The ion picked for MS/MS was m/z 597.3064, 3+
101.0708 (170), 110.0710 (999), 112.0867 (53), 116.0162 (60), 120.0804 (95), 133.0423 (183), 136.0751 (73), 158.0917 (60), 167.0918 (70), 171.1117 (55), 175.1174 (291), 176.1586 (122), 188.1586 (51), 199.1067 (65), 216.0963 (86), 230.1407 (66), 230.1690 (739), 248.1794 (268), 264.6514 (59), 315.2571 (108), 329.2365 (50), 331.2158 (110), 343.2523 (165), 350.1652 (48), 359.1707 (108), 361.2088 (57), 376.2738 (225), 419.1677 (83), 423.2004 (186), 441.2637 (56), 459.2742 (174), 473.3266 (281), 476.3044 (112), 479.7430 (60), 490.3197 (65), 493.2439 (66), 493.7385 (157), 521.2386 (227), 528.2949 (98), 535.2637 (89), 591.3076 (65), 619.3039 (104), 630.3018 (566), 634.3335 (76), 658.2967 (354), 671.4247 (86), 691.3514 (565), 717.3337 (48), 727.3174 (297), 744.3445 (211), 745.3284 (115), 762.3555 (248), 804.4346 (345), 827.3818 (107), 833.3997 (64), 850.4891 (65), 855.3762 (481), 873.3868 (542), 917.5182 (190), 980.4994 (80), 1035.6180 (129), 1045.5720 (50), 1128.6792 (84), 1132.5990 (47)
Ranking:
#1 (+229.16)-MC(+57.02)HSQLIGVVC(+57.02)TR (99%)
Chemical formula: C71[13C]4H129N22[15N]O21S3
Calculated monoisotopic mass: 1788.9000 Da
Precursor error: -1.5 ppm
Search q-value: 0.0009
Protein's organism: Nematostella vectensis
Observed mass: 1788.897 Da
Residues the ladder does not order: V10-T12
Labelled peaks:
101.0708: Q immonium
110.0710: H immonium
112.0867: R-NH3 immonium
133.0423: C(cam) immonium
158.0917: y1-NH3
171.1117: internal-IG
175.1174: y1
216.0963: internal-SQ
230.1690: tag ion
359.1707: internal-VVC(+57.02)
361.2088: b1
419.1677: y3-NH3
493.2439: a2
493.7385: b6 2+
521.2386: b2
535.2637: y4
630.3018: a3
634.3335: y5
658.2967: b3
691.3514: y6
717.3337: a4
727.3174: b4-H2O
745.3284: b4
804.4346: y7
855.3762: b5-H2O
873.3868: b5
917.5182: y8
1045.5720: y9
1132.5990: y10

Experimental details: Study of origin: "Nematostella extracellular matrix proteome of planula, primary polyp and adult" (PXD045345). Biological source: Nematostella vectensis. Sample conditions: material: decellularized mesoglea (extracellular matrix). Digest: trypsin. The instrument was Q Exactive.